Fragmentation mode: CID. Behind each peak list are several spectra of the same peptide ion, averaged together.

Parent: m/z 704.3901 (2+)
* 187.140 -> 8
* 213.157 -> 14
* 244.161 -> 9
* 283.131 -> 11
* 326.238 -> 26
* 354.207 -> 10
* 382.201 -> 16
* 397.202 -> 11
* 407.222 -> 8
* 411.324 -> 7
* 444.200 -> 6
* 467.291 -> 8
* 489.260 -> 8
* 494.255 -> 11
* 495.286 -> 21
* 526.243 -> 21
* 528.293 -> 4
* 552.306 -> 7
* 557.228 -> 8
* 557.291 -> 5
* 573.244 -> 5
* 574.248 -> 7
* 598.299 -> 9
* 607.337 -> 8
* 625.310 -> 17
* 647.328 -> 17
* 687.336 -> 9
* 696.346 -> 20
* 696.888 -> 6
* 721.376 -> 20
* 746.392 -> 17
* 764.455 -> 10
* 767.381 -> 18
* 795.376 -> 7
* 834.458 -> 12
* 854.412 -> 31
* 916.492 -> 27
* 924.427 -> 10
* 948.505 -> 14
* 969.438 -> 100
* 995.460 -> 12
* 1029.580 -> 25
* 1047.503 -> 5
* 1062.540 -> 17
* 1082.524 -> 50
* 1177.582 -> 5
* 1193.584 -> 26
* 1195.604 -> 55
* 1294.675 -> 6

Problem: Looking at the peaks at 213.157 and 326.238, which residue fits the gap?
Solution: It works out to 113.081, which fits leucine or isoleucine (L/I) (residue mass 113.084).

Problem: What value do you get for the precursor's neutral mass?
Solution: Computed: 1406.766 Da. Method: (m/z − 1.00728) × 2.

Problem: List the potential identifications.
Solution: IVLIDSAAVEYSK (99%)

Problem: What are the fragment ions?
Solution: b2 at 213.157, b3 at 326.238, y3 at 397.202, y4 at 526.243, y5 at 625.310, y6 at 696.346, y7 at 767.381, y8 at 854.412, y9 at 969.438, y10 at 1082.524, y11-H2O at 1177.582, y11 at 1195.604, y12 at 1294.675

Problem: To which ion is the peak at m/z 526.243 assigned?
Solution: You are looking at y4 at m/z 526.243, which corresponds to the last 4 residues (EYSK), charge 1+.

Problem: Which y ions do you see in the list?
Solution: y3, y4, y5, y6, y7, y8, y9, y10, y11 and y12.

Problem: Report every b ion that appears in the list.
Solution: b2 and b3.